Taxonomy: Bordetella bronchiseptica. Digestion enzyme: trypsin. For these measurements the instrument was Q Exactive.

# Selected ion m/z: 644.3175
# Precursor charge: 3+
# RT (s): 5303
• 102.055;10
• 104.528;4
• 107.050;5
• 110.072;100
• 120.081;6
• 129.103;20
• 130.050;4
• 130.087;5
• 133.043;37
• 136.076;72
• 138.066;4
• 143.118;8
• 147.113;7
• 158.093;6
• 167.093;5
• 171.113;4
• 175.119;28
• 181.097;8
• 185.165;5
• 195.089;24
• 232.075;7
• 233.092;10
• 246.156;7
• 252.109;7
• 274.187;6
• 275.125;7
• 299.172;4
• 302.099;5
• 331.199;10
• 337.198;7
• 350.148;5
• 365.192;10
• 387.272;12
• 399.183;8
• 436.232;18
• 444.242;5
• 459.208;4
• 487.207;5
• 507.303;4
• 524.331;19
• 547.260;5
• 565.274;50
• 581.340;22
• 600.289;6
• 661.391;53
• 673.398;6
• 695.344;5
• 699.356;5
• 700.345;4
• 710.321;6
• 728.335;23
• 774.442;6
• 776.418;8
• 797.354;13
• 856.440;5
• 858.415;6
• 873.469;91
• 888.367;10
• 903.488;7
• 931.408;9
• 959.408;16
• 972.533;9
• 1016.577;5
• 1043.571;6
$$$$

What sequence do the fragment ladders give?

The precursor, m/z 644.3175 with charge state 3+, has neutral mass 1929.931 Da.

The y series goes from the C-terminus, and its starting value is water plus a proton (19.018):
y1 175.119: +156.101 = R
y2 274.187: +99.068 = V
y3 387.272: +113.085 = L/I
y4 524.331: +137.059 = H
y5 661.391: +137.060 = H
y6 776.418: +115.027 = D
y7 873.469: +97.051 = P
y8 972.533: +99.064 = V
y9 1043.571: +71.038 = A
Gap between the last y ion and the whole peptide (MH+): 887.37 = residues left unassigned

Here is the b series, read from the N-terminus and starting from a proton (1.007):
b2 195.089: +194.082 = tentatively G + H, order unknown
b3 252.109: +57.020 = G
b4 365.192: +113.083 = L/I
b5 436.232: +71.040 = A
b6 565.274: +129.042 = E
b7 728.335: +163.061 = Y
b8 888.367: +160.032 = C(+57.02)
b9 959.408: +71.041 = A

Partial sequence: {194.082}GLAEYC(+57.02)AVPDHHLVR. L stands for leucine or isoleucine, which have the same mass.

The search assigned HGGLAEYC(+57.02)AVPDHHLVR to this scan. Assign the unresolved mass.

194.082 Da is HG, whose residues add up to 194.080.
The peptide's calculated mass is 1929.927 Da.

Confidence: 99%
Fragment assignments: 110.072 H immonium; 873.469 y7; 136.076 Y immonium; 661.391 y5; 565.274 b6; 133.043 C(cam) immonium; 175.119 y1; 195.089 b2; 728.335 b7; 524.331 y4; 436.232 b5; 959.408 b9; 387.272 y3; 331.199 y5 2+; 888.367 b8; 102.055 E immonium; 365.192 b4; 972.533 y8; 931.408 a9; 143.118 int(GL-CO); 776.418 y6; 252.109 b3; 275.125 int(HH); 232.075 int(C(+57.02)A); 337.198 a4; 1043.571 y9; 274.187 y2; 158.093 y1-NH3; 600.289 int(PDHHL); 710.321 b7-H2O; 699.356 int(PDHHLV); 856.440 y7-NH3; 350.148 int(PDH); 167.093 a2; 487.207 int(PDHH); 547.260 b6-H2O; 299.172 int(GGLA); 700.345 a7; 507.303 y4-NH3; 171.113 int(GL)